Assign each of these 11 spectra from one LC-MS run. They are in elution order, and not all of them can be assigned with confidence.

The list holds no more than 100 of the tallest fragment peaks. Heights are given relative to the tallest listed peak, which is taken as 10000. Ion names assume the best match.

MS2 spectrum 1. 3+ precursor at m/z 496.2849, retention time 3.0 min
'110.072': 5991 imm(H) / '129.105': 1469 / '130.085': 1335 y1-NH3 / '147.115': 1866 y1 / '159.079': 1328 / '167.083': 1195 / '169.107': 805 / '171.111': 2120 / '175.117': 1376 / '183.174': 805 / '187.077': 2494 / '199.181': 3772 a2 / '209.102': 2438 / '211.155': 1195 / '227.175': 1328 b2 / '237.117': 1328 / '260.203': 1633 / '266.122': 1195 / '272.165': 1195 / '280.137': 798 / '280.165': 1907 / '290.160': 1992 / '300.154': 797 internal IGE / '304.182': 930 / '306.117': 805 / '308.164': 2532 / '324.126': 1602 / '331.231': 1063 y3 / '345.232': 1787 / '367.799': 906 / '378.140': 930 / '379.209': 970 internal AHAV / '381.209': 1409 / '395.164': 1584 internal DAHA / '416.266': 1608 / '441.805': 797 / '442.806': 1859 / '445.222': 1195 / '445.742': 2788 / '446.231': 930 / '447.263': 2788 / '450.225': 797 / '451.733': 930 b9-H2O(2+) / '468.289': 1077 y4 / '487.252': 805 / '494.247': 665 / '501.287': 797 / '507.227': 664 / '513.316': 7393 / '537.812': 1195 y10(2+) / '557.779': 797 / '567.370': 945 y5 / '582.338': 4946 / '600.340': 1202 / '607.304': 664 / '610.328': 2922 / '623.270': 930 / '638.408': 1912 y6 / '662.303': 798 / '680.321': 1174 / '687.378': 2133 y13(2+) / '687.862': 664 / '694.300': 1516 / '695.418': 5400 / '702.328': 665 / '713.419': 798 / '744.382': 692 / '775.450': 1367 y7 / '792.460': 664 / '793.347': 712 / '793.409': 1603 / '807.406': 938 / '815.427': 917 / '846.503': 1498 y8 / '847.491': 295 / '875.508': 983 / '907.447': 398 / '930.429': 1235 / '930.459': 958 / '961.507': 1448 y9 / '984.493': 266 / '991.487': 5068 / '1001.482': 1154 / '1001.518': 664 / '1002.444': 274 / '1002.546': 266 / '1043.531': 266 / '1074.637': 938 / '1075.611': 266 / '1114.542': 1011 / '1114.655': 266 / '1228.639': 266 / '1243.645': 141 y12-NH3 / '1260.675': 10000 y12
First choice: IIGELDAHAVHAIK - firm
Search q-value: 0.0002
Measured neutral mass: 1485.833 Da

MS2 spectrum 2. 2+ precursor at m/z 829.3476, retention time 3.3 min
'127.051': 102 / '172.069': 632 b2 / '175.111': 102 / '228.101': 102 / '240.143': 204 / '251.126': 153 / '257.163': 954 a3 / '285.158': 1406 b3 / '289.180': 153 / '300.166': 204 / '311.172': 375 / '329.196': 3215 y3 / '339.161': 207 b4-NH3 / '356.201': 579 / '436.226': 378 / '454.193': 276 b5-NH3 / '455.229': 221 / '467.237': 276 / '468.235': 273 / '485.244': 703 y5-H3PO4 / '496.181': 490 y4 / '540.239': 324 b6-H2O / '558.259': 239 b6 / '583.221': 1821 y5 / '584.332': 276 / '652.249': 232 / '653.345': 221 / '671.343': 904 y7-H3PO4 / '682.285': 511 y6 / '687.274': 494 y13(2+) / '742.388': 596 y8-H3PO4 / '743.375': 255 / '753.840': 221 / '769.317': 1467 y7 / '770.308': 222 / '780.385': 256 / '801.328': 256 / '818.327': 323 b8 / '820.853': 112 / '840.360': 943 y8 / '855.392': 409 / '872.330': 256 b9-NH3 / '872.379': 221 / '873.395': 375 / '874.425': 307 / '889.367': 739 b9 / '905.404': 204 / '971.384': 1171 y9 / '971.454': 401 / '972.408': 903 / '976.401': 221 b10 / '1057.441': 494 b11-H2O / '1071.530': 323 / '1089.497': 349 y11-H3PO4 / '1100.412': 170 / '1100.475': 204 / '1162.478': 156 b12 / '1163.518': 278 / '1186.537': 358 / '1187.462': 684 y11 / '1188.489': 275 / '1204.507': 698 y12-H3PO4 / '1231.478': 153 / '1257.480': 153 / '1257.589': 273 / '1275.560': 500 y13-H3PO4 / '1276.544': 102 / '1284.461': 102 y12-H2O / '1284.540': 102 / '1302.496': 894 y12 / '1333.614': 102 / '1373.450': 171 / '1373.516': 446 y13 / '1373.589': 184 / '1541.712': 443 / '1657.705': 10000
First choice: GNIADSEMASVSS(ph)PGR - good
Measured neutral mass: 1656.681 Da

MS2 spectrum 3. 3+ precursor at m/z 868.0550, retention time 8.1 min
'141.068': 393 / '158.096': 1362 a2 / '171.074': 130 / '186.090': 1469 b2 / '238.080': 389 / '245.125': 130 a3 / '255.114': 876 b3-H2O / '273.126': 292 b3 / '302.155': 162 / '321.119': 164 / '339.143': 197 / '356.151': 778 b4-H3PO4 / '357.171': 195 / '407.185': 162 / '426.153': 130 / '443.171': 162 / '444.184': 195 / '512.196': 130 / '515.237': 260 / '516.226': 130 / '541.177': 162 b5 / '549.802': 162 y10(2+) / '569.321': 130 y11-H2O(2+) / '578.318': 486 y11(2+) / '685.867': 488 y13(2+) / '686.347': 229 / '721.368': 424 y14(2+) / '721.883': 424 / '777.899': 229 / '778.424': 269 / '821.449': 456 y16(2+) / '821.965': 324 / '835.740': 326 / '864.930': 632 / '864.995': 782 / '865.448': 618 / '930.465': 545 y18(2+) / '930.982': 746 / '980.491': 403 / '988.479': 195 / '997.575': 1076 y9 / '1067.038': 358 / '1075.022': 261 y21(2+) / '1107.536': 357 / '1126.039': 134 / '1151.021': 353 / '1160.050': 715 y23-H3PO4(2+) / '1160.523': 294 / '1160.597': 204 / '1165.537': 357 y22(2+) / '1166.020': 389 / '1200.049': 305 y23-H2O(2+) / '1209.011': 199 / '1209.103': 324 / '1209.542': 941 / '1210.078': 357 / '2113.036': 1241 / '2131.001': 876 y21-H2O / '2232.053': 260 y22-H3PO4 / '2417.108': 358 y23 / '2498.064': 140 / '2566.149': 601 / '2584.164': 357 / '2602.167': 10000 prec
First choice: NAST(ph)SSDMSSLASQGTPSNSAPLRR - fair; or NASTS(ph)SDMSSLASQGTPSNSAPLRR - speculative; or NASTSS(ph)DMSSLASQGTPSNSAPLRR - speculative; or NAS(ph)TSSDMSSLASQGTPSNSAPLRR - speculative
Localization is not certain.
Measured neutral mass: 2601.143 Da

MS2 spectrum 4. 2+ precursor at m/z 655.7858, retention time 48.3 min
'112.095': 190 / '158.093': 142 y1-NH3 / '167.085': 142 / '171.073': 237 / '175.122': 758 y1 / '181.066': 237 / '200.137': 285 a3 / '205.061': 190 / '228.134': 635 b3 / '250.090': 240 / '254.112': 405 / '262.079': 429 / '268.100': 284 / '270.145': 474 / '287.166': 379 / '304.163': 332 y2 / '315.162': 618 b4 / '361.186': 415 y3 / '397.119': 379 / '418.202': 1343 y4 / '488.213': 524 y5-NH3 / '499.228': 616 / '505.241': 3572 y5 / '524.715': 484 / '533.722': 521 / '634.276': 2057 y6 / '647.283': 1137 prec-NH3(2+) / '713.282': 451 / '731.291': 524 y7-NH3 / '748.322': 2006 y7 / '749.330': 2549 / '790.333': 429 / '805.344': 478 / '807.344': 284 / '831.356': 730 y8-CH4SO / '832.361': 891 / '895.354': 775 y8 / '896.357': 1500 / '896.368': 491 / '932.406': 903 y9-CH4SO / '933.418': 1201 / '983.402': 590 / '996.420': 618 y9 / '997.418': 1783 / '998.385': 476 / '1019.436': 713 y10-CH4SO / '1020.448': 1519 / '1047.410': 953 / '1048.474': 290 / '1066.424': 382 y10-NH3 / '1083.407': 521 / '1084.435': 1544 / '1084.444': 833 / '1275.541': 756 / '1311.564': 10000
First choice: GGLSTM(ox)NESGGER - firm
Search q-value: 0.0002
Measured neutral mass: 1309.557 Da

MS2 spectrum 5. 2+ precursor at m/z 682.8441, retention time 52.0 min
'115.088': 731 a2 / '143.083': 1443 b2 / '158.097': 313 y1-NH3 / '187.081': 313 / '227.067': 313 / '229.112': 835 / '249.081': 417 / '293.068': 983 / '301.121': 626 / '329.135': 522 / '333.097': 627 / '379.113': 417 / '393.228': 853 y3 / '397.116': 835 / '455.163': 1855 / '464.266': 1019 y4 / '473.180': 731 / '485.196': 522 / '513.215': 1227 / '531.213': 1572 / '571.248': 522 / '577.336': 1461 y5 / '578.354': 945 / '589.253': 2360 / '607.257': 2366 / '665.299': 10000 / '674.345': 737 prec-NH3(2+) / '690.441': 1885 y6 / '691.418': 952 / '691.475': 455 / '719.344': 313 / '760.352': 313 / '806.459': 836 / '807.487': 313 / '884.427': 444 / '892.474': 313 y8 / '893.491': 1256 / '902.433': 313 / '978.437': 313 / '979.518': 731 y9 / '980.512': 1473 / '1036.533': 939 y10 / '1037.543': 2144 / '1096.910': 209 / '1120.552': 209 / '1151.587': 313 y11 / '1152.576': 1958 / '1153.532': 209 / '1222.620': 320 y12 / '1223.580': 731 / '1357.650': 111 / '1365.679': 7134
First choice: AAADGSSDILAFAR - firm
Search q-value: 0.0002
Measured neutral mass: 1363.674 Da

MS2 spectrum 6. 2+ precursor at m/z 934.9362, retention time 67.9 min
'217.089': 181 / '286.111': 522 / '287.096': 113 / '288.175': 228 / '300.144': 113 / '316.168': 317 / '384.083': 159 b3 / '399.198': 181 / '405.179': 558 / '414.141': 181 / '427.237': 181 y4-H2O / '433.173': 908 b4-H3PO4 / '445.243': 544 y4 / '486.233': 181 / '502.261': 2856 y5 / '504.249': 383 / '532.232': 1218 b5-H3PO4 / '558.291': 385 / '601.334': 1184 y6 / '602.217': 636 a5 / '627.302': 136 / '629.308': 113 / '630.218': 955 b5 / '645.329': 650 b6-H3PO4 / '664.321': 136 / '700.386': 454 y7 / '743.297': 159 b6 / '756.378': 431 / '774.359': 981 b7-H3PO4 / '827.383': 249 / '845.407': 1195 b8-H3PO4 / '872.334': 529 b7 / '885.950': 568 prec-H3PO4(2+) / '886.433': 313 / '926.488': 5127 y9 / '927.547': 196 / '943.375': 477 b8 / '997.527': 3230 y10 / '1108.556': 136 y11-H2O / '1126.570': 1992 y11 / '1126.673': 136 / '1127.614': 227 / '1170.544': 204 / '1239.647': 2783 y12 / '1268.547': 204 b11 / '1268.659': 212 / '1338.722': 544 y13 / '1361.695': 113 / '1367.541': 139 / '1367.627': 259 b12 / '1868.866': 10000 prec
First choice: S(ph)ESFVLEAPEVVGPSNK - fair; or SES(ph)FVLEAPEVVGPSNK - speculative
Localization is not certain.
Measured neutral mass: 1867.858 Da

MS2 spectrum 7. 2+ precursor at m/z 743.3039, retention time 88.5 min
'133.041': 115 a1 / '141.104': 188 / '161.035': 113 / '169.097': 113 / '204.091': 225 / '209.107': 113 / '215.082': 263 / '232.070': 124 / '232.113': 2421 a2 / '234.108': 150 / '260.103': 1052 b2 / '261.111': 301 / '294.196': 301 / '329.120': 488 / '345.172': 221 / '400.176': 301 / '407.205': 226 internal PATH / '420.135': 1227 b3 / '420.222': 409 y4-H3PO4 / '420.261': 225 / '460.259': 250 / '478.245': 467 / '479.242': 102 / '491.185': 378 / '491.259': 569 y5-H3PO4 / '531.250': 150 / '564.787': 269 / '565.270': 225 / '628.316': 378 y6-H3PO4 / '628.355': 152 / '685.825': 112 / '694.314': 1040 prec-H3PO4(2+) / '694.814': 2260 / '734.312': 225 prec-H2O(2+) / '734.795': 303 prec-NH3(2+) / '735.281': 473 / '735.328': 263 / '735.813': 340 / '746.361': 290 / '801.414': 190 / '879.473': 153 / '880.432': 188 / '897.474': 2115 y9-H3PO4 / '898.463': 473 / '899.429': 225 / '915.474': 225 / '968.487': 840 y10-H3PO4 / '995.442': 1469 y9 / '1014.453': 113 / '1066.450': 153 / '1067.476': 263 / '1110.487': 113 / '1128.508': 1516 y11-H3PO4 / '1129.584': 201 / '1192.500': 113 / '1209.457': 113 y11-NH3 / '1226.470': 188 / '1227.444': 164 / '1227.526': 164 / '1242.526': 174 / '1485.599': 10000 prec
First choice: C(cam)VC(cam)APATHAGS(ph)FK - good
Measured neutral mass: 1484.593 Da

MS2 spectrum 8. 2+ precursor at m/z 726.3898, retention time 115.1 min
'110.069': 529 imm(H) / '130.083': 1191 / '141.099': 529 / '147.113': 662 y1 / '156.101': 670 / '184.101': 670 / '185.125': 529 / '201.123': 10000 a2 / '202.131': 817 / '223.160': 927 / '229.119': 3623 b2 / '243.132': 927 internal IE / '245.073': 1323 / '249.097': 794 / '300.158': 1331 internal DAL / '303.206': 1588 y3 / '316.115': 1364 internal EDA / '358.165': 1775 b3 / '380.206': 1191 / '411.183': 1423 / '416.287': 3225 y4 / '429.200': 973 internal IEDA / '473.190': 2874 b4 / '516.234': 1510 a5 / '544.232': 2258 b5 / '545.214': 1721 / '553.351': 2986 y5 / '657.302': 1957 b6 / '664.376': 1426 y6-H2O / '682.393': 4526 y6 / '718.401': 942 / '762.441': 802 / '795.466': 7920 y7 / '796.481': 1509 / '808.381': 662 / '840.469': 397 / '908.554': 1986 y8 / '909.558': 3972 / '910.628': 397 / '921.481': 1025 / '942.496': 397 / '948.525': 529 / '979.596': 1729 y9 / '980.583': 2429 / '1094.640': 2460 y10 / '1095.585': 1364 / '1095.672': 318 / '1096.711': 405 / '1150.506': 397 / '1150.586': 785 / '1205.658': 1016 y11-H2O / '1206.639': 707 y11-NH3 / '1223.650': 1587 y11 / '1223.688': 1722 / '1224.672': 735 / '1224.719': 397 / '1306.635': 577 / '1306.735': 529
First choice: DIEDALLEHLGVK - firm
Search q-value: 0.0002
Measured neutral mass: 1450.765 Da

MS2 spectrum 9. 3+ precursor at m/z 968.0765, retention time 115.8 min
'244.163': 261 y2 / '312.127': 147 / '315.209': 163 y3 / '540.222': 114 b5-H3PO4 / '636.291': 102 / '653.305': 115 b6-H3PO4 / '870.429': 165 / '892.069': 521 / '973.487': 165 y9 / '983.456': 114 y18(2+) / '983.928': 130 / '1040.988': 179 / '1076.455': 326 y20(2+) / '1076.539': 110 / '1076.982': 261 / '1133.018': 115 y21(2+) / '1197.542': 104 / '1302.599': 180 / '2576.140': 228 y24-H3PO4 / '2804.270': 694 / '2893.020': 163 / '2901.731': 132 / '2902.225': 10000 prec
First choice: MPS(ph)QNIADESNVSHDSHEETAVEAPK - good
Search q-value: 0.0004
Measured neutral mass: 2901.208 Da

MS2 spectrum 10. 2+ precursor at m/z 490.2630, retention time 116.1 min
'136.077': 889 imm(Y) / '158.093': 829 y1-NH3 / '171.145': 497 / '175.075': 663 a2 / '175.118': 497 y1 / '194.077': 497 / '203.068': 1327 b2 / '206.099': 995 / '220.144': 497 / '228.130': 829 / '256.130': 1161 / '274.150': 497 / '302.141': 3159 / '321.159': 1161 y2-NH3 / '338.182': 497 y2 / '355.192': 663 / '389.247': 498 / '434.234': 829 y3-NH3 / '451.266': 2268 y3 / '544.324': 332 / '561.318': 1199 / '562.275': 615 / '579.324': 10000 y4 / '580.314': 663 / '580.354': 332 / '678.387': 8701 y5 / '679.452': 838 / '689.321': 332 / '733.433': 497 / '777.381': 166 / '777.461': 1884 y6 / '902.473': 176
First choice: SDVVQLYR - firm
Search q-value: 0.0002
Measured neutral mass: 978.511 Da

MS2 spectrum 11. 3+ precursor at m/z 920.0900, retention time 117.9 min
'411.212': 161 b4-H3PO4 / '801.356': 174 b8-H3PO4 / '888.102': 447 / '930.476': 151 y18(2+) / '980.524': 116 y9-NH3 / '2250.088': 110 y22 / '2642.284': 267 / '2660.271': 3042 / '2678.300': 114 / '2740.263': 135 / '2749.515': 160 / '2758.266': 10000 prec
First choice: RNAS(ph)TSSDMSSLASQGTPSNSAPLRR - speculative; or RNASTS(ph)SDMSSLASQGTPSNSAPLRR - speculative; or RNASTSS(ph)DMSSLASQGTPSNSAPLRR - speculative; or RNAST(ph)SSDMSSLASQGTPSNSAPLRR - speculative
Localization is not certain.
Measured neutral mass: 2757.248 Da

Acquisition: Experimental condition: organism: Hordeum vulgare; material: seed embryo; extract: phosphopeptide enrichment (HAMMOC). The digestion used trypsin. The measurements were made on TripleTOF 5600.